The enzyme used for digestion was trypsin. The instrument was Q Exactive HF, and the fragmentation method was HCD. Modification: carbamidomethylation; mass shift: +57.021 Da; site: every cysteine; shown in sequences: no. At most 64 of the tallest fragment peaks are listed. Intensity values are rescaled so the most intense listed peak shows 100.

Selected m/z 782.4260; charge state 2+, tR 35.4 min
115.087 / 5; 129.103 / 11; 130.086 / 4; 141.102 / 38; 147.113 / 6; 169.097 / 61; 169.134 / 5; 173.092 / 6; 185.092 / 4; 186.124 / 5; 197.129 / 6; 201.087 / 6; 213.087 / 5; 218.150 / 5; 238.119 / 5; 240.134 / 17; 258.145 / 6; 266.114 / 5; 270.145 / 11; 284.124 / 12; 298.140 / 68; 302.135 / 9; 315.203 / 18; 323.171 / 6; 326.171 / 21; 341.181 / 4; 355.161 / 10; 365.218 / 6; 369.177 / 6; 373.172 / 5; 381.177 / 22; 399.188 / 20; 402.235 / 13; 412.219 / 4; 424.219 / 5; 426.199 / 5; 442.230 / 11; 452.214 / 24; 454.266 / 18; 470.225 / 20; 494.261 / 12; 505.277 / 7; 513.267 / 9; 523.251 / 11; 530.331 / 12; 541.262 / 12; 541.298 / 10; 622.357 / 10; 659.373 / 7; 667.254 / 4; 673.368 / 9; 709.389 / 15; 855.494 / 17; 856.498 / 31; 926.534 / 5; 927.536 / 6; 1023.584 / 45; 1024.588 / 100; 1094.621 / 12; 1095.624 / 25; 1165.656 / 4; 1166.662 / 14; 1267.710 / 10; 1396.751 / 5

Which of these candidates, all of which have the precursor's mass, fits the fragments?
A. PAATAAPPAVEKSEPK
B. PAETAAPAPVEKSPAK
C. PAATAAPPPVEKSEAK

B
b and y ions with a match: 6 for A, 16 for B and 7 for C.

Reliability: 0.99
Annotated peaks:
y1: 147.11
y2: 218.15
y3: 315.20
y4: 402.24
y5: 530.33
y6: 659.37
y8: 855.49
y9: 926.53
y10: 1023.58
y11: 1094.62
y12: 1165.66
b2: 169.10
b3: 298.14
b4: 399.19
b5: 470.23
b6: 541.26
y1-H2O: 129.10
y1-NH3: 130.09
b4-H2O: 381.18
b5-H2O: 452.21
b6-H2O: 523.25
a2: 141.10
a3: 270.15
a5: 442.23
a6: 513.27
int(PV-CO): 169.13
int(TA): 173.09
int(SP): 185.09
int(PV): 197.13
int(AE): 201.09
int(AAP): 240.13
int(EK): 258.15
int(AET-H2O): 284.12
int(AET): 302.14
int(PVE): 326.17
int(TAAP): 341.18
int(PAPV): 365.22
int(AETA): 373.17
int(PVEK): 454.27
int(PAPVE): 494.26
int(PVEKS): 541.30
int(PAPVEK): 622.36